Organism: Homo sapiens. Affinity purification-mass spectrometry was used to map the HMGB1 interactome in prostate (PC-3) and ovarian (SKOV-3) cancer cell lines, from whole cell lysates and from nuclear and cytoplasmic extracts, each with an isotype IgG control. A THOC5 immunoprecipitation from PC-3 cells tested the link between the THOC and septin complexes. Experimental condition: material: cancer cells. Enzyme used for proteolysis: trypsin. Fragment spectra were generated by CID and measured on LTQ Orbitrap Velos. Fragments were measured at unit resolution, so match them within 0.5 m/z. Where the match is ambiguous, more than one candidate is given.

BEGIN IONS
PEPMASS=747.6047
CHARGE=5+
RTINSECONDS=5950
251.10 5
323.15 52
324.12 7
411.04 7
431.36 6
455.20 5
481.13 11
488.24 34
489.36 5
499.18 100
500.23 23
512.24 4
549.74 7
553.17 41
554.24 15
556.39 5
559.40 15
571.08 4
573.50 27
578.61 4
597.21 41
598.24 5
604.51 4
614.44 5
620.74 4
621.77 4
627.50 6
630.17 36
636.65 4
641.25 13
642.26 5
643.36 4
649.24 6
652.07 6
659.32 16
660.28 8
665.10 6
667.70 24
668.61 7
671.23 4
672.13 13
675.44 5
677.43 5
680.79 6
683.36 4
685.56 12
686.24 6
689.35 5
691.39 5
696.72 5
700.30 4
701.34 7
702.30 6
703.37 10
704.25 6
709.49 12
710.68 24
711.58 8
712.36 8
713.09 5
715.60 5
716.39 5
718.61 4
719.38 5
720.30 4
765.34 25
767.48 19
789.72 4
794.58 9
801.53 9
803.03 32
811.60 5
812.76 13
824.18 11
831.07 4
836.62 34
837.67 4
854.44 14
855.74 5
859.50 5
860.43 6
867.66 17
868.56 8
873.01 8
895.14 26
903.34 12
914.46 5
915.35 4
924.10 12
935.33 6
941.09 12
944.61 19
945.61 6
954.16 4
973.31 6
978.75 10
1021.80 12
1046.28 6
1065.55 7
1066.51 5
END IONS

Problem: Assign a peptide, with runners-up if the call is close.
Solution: KGNYAERVGAGAPVYLAAVLEYLTAEILELAGNAAR, firm

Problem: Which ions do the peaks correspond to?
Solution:
y4 431.36
y5 488.24
y5 iso1 489.36
y6 559.40
b18^3 597.21
b19^3 630.17
y7 672.13
b22^3 765.34
b15^2 767.48
y8 801.53
b23^3 or y15^2 803.03
b16^2 824.18
b24^3 836.62
y16^2 867.66
b18^2 895.14
b26^3 903.34
y9 914.46
y17^2 924.10
b27^3 941.09
b19^2 944.61
b28^3 978.75
b29^3 1021.80

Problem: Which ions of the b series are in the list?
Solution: b15, b16, b18, b19, b22, b24, b26, b27, b28 and b29.

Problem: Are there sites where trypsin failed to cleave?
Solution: It contains 2, located after K1 and R7.

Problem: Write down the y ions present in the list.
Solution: y4, y5, y6, y7, y8, y9, y16 and y17.